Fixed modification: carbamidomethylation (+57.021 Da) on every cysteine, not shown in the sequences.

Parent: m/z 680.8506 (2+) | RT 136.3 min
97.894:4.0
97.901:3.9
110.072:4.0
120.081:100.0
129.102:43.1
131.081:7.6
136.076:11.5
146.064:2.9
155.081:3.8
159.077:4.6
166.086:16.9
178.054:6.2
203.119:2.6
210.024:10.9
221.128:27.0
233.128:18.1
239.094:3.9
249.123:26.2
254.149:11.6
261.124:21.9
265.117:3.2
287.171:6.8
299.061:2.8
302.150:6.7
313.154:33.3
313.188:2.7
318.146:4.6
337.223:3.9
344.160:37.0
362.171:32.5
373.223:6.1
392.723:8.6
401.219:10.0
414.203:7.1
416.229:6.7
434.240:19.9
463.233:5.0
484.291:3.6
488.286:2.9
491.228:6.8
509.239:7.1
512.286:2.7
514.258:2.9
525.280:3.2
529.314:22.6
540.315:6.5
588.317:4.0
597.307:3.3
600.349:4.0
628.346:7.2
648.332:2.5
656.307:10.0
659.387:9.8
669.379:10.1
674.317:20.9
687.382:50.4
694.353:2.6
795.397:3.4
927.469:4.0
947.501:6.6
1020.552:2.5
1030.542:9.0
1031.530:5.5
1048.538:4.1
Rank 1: SAKFPGVPYTFF
Est. probability: 0.99
PTMs: none
Chemical formula: C69H93N13O16
Calculated mass: 1359.6863 Da
Error: +0.2 ppm
Bonds covered: 9 of 11
Neutral mass: 1359.687 Da
Termini: one end was not made by the enzyme
Peak assignments:
120.081  imm(F)
687.382  b(7)
344.160  internal-PYT-18
313.154  y(2)
362.171  internal-PYT
221.128  internal-TF-28
249.123  internal-TF
261.124  internal-PY
674.317  y(5)
434.240  b(4)
233.128  internal-PY-28
166.086  y(1)
254.149  internal-PGV
136.076  imm(Y)
669.379  b(7)-18
401.219  internal-FPGV
656.307  y(5)-18
659.387  a(7)
1030.542  b(10)-18
392.723  b(8)^2+
131.081  a(2)
509.239  internal-PYTF
414.203  y(3)
287.171  b(3)
302.150  internal-FPG
416.229  b(4)-18
947.501  b(9)
373.223  internal-KFP
1031.530  b(10)-17
159.077  b(2)
1048.538  b(10)
927.469  y(8)
588.317  b(6)
155.081  internal-PG
265.117  internal-YT
1020.552  a(10)

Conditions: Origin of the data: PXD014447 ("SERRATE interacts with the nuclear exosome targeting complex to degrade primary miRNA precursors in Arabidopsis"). The biological source of the sample is Arabidopsis thaliana. Co-immunoprecipitation with tagged NEXT complex subunits (ZCCHC8A, ZCCHC8B, RBM7) and SERRATE from Arabidopsis flowers was used to identify interaction partners, compared with control IPs in wild-type Col-0. The study tests whether SERRATE recruits the nuclear exosome targeting complex to degrade primary miRNA precursors. Digestion was done with trypsin. These spectra were measured on Q Exactive.